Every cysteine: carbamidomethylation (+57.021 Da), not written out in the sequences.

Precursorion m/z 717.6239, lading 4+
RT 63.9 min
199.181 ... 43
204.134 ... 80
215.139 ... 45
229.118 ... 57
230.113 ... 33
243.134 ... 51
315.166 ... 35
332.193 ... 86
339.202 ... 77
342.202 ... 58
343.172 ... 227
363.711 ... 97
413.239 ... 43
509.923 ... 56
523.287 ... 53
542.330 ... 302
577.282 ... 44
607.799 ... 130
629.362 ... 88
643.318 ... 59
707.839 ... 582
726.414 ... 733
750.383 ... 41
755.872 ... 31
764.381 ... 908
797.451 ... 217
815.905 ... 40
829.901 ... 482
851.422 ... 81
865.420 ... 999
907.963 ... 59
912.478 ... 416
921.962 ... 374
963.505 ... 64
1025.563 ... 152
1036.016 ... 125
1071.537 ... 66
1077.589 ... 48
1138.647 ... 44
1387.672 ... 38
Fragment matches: 204.134 is y2+, 332.193 is y3+, 542.330 is y5+, 629.362 is y6+, 726.414 is y7+, 363.711 is y7++, 797.451 is y8+, 912.478 is y9+, 1025.563 is y10+, 1138.647 is y11+, 343.172 is b3+, 607.799 is b11++, 643.318 is b12++, 707.839 is b13++, 764.381 is b14++, 509.923 is b14+++, 829.901 is b15++, 865.420 is b16++, 577.282 is b16+++, 921.962 is b17++, 1036.016 is b19++, 1071.537 is b20++, 315.166 is y3-NH3+, 755.872 is b14-NH3++, 215.139 is int. EL-CO, 229.118 is int. LD, 243.134 is int. EL, 339.202 is int. PLQ, 342.202 is int. LLD, 413.239 is int. ALLD, 523.287 is int. PSPLQ
Peptide call: RADGRLPEGFDAELMALLDAPSPLQGK [99%]
Chemical formula: C125H203N35O40S | Calculated monoisotopic mass: 2866.4647 Da | Explained intensity: 94% | Backbone bonds with an ion: 15 of 26 | Measured neutral mass: 2866.466 Da | Residues the ladder does not order: R1-D3, G4-D11, P23-L24, G26-K27

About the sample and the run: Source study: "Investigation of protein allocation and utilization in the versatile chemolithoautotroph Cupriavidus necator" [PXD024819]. The sample analysed here came from Cupriavidus necator H16. Sample conditions: strain: H16 (DSM 428); genome: GCA_000009285.2; material: whole cells; setting: chemostat steady state; medium: minimal medium, ammonium limitation (fructose carbon source); dilution rate: 0.25 per hour. The proteins underwent trypsin digestion. Data were collected with HCD fragmentation on Q Exactive HF.